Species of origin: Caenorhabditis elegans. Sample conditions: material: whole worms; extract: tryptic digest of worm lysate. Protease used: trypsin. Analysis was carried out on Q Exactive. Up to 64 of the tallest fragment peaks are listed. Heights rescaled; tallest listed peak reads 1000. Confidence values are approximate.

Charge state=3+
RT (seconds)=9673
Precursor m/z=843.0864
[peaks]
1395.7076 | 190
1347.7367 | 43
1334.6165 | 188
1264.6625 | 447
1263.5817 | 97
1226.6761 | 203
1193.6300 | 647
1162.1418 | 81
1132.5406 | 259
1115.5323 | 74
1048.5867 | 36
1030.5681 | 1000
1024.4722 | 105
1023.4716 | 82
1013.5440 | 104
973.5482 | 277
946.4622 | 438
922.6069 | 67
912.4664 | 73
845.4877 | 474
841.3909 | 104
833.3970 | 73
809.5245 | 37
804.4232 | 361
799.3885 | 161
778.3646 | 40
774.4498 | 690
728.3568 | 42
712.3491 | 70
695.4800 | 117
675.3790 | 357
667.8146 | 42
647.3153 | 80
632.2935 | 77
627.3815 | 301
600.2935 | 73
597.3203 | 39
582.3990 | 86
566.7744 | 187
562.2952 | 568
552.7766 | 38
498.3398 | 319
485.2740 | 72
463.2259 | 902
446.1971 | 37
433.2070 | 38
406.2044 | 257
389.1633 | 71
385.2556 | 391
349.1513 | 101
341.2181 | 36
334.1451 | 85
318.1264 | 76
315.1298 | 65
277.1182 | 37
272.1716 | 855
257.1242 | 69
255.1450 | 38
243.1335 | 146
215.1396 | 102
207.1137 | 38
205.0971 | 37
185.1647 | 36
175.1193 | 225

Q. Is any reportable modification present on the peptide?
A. No modification to report.

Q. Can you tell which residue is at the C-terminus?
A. Arginine, symbol R.

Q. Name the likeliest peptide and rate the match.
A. GIEGKDQAFWMAYGQAFEIIPR - 0.99

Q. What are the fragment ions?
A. 1030.5681 = y9, 272.1716 = y2, 774.4498 = y6, 1193.6300 = y10, 845.4877 = y7, 1264.6625 = y11, 946.4622 = b9, 385.2556 = y3, 498.3398 = y4, 627.3815 = y5, 973.5482 = y8, 1132.5406 = b10, 175.1193 = y1, 1395.7076 = y12, 1334.6165 = b12, 566.7744 = b10++, 799.3885 = b8, 243.1335 = int. IE, 1013.5440 = y9-NH3, 215.1396 = int. IE-CO, 349.1513 = int. YGQ, 1263.5817 = b11, 632.2935 = b11++, 318.1264 = int. WM, 600.2935 = b6, 485.2740 = b5, 389.1633 = int. WMA, 257.1242 = int. GQA, 315.1298 = int. DQA, 728.3568 = b7, 667.8146 = b12++, 597.3203 = y10++, 255.1450 = y2-NH3, 277.1182 = int. FE